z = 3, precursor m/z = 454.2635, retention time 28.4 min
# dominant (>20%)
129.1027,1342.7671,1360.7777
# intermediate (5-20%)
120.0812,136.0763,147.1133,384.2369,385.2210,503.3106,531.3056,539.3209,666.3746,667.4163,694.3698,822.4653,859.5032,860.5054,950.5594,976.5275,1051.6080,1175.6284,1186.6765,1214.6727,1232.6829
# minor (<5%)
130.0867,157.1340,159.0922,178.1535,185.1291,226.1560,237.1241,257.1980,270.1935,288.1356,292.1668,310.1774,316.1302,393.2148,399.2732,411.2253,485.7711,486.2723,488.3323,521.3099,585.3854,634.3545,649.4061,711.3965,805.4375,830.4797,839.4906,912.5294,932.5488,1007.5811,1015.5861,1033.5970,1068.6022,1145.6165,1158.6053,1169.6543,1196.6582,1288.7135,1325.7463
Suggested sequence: RINFYKKTYK
Estimated probability: 99%
Elemental formula: C65H101N17O15; Theoretical neutral mass: 1359.7663 Da; Precursor error: +1.7 ppm; From protein: Nucleolar and spindle-associated protein 1 (NUSAP1, Q9BXS6); Protein positions: 395-404; Species: Homo sapiens
Ions assigned:
- prec, 1360.7777
- y1-H2O, 129.1027
- b4, 531.3056
- b9, 1214.6727
- y9-H2O, 1186.6765
- b5, 694.3698
- immonium Y, 136.0763
- b6, 822.4653
- y5, 667.4163
- b3, 384.2369
- b7, 950.5594
- y4, 539.3209
- b8, 1051.6080
- a4, 503.3106
- a5, 666.3746
- y1, 147.1133
- immonium F, 120.0812
- y3, 411.2253
- y6, 830.4797
- y1-NH3, 130.0867
- b9-H2O, 1196.6582
- y4-H2O, 521.3099
- b7-H2O, 932.5488
- y5-H2O, 649.4061
- y2, 310.1774
- b8-H2O, 1033.5970
- y3-H2O, 393.2148
- b6-NH3, 805.4375
- b2, 270.1935
- y2-H2O, 292.1668

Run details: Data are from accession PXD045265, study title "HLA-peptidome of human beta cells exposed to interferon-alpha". Sample species: Homo sapiens. Sample conditions: strain: ECN90 beta-cell line; material: pancreatic beta cells; treatment: interferon-alpha; fraction: odd HPLC fractions pool. The peptides were measured without protease digestion. MS instrument: Q Exactive HF.